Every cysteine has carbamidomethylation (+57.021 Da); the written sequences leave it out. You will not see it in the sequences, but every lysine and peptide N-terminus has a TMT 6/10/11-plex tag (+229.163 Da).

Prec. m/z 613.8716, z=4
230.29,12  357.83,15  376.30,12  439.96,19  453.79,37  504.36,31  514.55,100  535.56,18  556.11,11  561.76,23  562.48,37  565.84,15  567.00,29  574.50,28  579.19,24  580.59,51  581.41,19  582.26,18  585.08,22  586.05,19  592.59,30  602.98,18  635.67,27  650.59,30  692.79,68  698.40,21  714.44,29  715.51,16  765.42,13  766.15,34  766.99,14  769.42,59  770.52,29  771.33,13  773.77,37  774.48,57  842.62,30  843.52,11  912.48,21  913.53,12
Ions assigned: 376.30 y1; 504.36 y2; 714.44 y4; 357.83 y4++; 912.48 y6; 635.67 y7++; 692.79 y8++; 773.77 y9++; 842.62 y10++; 698.40 b4; 769.42 b5; 453.79 b6++; 535.56 b7++; 592.59 b8++; 514.55 b9+++; 580.59 b11+++; 650.59 b13+++; 715.51 y4 M+1; 770.52 b5 M+1; 913.53 y6 M+1
Plausible peptides:
#1 NIQLAHYNKPTPIQK (prob. 99%)
PTMs: only the fixed ones
Formula: C104[13C]12H189N26[15N]3O28
Monoisotopic mass: 2451.4570 Da
Intensity explained: 61%
Bonds covered: 9 of 14
Protein match: RNA helicase (PAPYR_5201, A0ABQ8UI66)
Residues: 181-195
Residues the ladder does not order: N1-L4, P10-T11, P12-I13

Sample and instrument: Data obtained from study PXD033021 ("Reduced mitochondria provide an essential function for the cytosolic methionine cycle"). The sample is from Paratrimastix pyriformis. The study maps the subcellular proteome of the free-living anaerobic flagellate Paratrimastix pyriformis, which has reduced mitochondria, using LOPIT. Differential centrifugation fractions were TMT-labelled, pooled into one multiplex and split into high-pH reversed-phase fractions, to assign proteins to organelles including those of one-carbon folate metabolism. The sample: material: cells; tmt channels: differential centrifugation subcellular fractions (LOPIT). Proteins were digested with trypsin. The fragmentation method was CID, and the measurements were made on Orbitrap Fusion. Fragment masses are of low resolution, good to about 0.5 m/z.